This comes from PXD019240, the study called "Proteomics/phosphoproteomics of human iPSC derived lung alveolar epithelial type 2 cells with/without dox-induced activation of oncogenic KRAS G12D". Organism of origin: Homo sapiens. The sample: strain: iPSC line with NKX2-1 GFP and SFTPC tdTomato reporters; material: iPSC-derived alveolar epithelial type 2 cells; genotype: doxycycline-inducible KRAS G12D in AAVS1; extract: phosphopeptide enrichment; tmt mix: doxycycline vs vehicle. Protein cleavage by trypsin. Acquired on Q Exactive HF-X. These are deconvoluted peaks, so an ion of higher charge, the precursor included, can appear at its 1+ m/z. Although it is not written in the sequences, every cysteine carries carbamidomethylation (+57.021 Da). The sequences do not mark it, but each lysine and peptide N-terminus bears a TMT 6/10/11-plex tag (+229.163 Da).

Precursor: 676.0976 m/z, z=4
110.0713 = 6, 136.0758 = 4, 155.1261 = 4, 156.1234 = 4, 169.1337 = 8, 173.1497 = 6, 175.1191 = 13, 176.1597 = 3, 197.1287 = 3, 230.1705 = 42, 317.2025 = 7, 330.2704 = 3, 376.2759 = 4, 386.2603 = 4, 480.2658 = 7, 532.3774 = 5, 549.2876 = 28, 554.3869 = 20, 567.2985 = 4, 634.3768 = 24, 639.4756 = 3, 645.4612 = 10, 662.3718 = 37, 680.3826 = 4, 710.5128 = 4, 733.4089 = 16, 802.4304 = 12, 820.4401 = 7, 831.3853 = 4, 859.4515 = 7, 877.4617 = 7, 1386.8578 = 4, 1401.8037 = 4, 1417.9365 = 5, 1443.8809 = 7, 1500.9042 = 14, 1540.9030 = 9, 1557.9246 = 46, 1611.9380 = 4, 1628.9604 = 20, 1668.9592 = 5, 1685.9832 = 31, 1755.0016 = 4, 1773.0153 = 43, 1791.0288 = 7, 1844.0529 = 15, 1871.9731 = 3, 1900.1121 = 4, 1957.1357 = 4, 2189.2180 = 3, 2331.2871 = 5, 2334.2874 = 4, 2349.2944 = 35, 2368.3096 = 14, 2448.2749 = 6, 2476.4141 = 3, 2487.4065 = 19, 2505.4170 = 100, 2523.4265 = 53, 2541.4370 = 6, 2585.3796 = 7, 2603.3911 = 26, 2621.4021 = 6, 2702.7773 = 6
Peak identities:
136.0758	Y immonium
175.1191	y1
230.1705	intact tag
317.2025	b1
480.2658	b2
532.3774	y2
549.2876	b3-H3PO4
645.4612	y3
662.3718	b4-H3PO4
733.4089	b5-H3PO4
820.4401	b6-H3PO4
831.3853	b5
877.4617	b7-H3PO4
1386.8578	y9-H3PO4
1443.8809	y10-H3PO4
1500.9042	y11-H3PO4
1557.9246	y12-H3PO4
1628.9604	y13-H3PO4
1685.9832	y14-H3PO4
1773.0153	y15-H3PO4
1844.0529	y16-H3PO4
1957.1357	y17-H3PO4
Possible peptides: {"SYS[Phospho]LASGAGGGGSKGNS[Phospho]LKR": "possible", "SYS[Phospho]LASGAGGGGS[Phospho]KGNSLKR": "unlikely"}
These differ only in where the modification sits.
Protein's organism: Homo sapiens
Precursor neutral mass: 2700.361 Da